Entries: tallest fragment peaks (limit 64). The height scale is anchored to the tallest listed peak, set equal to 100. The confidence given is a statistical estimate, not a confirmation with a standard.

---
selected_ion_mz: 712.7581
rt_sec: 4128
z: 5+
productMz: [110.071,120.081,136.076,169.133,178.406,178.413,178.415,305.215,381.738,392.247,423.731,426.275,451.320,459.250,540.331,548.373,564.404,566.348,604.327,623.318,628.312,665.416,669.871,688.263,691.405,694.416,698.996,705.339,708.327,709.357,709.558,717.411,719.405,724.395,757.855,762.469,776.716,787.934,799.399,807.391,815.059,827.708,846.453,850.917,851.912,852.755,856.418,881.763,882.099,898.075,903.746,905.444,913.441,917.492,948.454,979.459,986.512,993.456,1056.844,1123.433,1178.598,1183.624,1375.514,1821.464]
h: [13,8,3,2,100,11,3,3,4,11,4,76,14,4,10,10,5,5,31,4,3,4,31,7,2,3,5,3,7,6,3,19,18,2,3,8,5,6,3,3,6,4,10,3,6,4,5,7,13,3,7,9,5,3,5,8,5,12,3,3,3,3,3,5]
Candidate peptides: no confident match
Neutral mass: 3558.754 Da

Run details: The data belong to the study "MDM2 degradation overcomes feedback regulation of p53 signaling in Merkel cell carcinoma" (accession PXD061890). Origin (species): Homo sapiens. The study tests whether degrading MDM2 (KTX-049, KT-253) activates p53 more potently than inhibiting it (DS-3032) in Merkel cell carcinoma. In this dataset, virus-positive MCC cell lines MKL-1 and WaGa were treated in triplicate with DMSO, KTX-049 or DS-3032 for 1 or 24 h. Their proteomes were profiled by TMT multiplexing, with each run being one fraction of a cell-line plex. Cells lysed in 8 M urea/EPPS, reduced (TCEP), alkylated (iodoacetamide), methanol-chloroform precipitated, trypsin digested, TMT labelled and fractionated; analysed on Orbitrap Fusion Lumos. Digestion: trypsin. Fragment spectra were generated by HCD and measured on Orbitrap Fusion Lumos.